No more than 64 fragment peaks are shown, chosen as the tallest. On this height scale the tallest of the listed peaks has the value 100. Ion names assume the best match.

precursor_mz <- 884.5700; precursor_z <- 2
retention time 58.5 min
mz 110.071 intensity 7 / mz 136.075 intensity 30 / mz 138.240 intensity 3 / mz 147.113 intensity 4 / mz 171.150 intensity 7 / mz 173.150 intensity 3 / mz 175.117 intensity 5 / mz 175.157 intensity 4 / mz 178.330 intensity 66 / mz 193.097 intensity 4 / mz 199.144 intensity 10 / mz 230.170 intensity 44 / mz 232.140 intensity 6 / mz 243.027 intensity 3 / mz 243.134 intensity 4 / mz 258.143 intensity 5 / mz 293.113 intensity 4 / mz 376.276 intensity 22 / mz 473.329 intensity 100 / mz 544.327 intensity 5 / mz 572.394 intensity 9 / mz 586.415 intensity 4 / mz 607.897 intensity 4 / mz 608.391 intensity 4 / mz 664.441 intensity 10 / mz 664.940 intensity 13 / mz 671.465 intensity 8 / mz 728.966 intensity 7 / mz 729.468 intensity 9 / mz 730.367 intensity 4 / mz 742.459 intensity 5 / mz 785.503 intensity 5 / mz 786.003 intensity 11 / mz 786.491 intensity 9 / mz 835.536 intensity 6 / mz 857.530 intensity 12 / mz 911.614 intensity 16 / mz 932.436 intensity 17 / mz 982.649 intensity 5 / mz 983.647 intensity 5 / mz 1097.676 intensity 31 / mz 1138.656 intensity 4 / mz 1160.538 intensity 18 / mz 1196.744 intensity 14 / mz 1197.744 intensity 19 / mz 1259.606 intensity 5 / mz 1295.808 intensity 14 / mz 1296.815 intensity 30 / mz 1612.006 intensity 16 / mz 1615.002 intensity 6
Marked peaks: 171.150 a2, 199.144 b2, 230.170 whole tag, 243.134 int LE, 376.276 y1, 473.329 y2, 544.327 int K(tmt)AD, 572.394 y3, 607.897 y7^2+, 664.441 y8^2+, 664.940 y8^2+ iso1, 671.465 y4, 728.966 y9^2+, 729.468 y9^2+ iso1, 785.503 y10^2+, 786.491 y5, 857.530 y6, 911.614 b6, 982.649 b7, 983.647 b7 iso1, 1097.676 b8, 1196.744 b9, 1197.744 b9 iso1, 1295.808 b10
Candidate: VVLELK(tmt)ADVVPK(tmt), probability 0.99
Mods: a TMT 6/10/11-plex tag on K6 and a TMT 6/10/11-plex tag on K12; Mass error: -1.2 ppm; Explained intensity: 58%; Cleavages seen: 10 of 11; From protein: Peptidyl-prolyl cis-trans isomerase F, mitochondrial (PPIF, P30405); Position in protein: 62-73; Observed mass: 1767.125 Da; Order not fixed by the main ion series: none

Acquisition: Sample origin: Homo sapiens. Sample conditions: material: cultured cells. Protease used: trypsin. Measured on Orbitrap Fusion Lumos (HCD).